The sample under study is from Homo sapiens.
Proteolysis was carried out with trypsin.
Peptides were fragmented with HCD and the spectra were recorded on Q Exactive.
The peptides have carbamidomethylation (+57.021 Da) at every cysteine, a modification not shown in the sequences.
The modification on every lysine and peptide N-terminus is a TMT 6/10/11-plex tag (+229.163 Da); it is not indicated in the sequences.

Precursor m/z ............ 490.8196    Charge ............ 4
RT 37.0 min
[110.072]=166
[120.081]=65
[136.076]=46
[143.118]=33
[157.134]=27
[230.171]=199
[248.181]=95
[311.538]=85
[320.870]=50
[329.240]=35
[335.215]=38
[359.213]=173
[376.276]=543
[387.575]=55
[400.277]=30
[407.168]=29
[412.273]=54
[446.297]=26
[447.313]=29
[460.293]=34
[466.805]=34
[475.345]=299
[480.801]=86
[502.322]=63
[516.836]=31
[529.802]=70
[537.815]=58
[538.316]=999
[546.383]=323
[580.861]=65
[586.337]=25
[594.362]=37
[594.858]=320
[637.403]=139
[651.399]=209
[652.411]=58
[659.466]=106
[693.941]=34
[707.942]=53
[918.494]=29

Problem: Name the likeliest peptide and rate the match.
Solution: VALRPGHDLLLAVK, 99%

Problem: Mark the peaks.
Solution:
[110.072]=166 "imm(H)"
[120.081]=65 "n/a"
[136.076]=46 "n/a"
[143.118]=33 "n/a"
[157.134]=27 "n/a"
[230.171]=199 "cleaved tag"
[248.181]=95 "n/a"
[311.538]=85 "n/a"
[320.870]=50 "b7+++"
[329.240]=35 "b1"
[335.215]=38 "n/a"
[359.213]=173 "b8+++"
[376.276]=543 "y1"
[387.575]=55 "n/a"
[400.277]=30 "b2"
[407.168]=29 "internal-PGHD"
[412.273]=54 "b6++"
[446.297]=26 "n/a"
[447.313]=29 "n/a"
[460.293]=34 "n/a"
[466.805]=34 "n/a"
[475.345]=299 "y2"
[480.801]=86 "b7++"
[502.322]=63 "n/a"
[516.836]=31 "n/a"
[529.802]=70 "b8-NH3++"
[537.815]=58 "n/a"
[538.316]=999 "b8++"
[546.383]=323 "y3"
[580.861]=65 "n/a"
[586.337]=25 "n/a"
[594.362]=37 "n/a"
[594.858]=320 "b9++"
[637.403]=139 "y10-H2O++"
[651.399]=209 "b10++"
[652.411]=58 "n/a"
[659.466]=106 "y4"
[693.941]=34 "n/a"
[707.942]=53 "b11++"
[918.494]=29 "n/a"